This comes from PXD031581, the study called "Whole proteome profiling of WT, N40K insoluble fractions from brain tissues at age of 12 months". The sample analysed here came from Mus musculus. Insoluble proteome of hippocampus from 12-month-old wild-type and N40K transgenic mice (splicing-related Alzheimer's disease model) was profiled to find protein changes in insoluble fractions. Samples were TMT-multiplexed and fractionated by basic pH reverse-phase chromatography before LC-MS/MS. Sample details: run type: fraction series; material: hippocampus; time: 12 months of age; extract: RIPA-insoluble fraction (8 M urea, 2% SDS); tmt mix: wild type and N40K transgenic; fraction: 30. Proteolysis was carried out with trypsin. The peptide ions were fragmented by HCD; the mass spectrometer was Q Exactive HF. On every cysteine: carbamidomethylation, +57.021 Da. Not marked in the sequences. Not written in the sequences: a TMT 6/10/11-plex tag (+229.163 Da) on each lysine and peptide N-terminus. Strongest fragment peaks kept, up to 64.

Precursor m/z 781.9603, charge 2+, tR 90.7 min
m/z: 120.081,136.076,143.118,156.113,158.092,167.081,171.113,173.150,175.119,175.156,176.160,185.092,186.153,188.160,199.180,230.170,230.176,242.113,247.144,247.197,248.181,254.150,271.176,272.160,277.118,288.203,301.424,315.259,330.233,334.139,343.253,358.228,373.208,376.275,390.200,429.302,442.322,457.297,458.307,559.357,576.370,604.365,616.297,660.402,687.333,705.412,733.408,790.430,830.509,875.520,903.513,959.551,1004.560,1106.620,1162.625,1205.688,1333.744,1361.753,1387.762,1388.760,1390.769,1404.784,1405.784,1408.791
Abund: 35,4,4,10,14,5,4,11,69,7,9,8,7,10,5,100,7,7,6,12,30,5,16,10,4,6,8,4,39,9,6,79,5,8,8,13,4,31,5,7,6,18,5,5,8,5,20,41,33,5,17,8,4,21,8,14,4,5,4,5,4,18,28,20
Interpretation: QVFEGLTTGLLR (firm, 99%)
PTMs: only the fixed ones
Calculated mass: 1561.9031 Da
Precursor mass error: +1.9 ppm
Matched intensity: 71%
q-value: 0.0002
From protein: S phase cyclin A-associated protein in the ER (Scaper, F8VQ70)
Position in protein: 1043-1054
Precursor neutral mass: 1561.906 Da
Stretches of unproven order: none
Peak identities:
120.081	Imm-F
143.118	int GL-CO
158.092	y1-NH3
171.113	int GL
175.119	y1
230.170	cleaved tag
247.144	int VF
254.150	int GLT-H2O
271.176	y2-NH3
272.160	int GLT
277.118	int FE
288.203	y2
330.233	a1
334.139	int FEG
358.228	b1
373.208	int GLTT
429.302	a2
457.297	b2
458.307	y4
559.357	y5
576.370	a3
604.365	b3
660.402	y6
705.412	a4
733.408	b4
790.430	b5
830.509	y8
875.520	a6
903.513	b6
959.551	y9
1004.560	b7
1106.620	y10
1162.625	b9
1205.688	y11